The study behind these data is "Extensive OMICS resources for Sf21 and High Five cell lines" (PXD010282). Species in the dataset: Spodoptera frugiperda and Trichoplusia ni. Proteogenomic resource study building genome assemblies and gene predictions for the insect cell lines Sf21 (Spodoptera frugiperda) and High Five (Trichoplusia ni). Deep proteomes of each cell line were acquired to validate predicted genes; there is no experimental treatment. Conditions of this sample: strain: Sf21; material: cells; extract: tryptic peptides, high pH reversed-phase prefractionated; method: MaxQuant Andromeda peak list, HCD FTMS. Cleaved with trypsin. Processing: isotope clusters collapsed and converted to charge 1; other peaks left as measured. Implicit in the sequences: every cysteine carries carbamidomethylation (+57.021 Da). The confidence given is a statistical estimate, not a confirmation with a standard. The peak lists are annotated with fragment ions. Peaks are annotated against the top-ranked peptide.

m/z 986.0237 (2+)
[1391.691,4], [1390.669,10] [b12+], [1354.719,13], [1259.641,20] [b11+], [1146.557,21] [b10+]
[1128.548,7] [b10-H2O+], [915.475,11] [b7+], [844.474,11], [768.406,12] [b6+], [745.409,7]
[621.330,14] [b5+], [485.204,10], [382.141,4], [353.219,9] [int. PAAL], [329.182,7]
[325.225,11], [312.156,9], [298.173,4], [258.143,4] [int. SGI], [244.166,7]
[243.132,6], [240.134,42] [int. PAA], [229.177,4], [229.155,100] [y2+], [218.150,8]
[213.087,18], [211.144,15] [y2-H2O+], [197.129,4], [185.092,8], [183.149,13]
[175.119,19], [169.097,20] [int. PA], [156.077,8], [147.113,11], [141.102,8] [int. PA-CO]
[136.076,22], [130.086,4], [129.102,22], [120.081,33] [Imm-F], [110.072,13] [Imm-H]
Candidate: LLQHEFFSSGIMPAALPL
How sure: 90%
Other candidates: -
Mass error: -0.4 ppm | Bonds covered: 7 of 17 | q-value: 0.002 | Precursor neutral mass: 1970.033 Da | Specificity: one end was not made by the enzyme | Order not fixed by the main ion series: L1-E5, S8-G10, P13-L16, P17-L18